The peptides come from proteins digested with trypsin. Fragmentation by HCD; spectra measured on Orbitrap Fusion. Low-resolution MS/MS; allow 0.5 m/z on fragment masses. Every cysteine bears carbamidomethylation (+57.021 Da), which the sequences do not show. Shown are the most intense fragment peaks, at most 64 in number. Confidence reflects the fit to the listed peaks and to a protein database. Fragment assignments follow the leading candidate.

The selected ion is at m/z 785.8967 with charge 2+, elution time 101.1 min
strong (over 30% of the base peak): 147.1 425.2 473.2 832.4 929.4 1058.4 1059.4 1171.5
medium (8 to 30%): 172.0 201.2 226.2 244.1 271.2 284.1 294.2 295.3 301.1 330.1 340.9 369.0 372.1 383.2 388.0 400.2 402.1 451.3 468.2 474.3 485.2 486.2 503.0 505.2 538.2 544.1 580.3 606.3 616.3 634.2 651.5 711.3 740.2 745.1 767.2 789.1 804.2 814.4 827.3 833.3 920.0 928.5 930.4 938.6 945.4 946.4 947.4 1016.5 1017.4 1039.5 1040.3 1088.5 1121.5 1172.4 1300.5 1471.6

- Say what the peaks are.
  y1 at 147.1; y2 at 294.2; y3 at 425.2; y4 at 538.2; y5 at 651.5; y6 at 814.4; y7 at 929.4; y8 at 1058.4; y9 at 1171.5; y10 at 1300.5; y12 at 1471.6; b3 at 271.2; b4 at 400.2; b7-NH3 at 740.2; b9-NH3 at 1016.5; a4 at 372.1; a5 at 485.2; y7 isotope at 930.4; y8 isotope at 1059.4; y9 isotope at 1172.4

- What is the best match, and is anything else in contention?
  VGNELEDYLLMFK
Certainty: 99%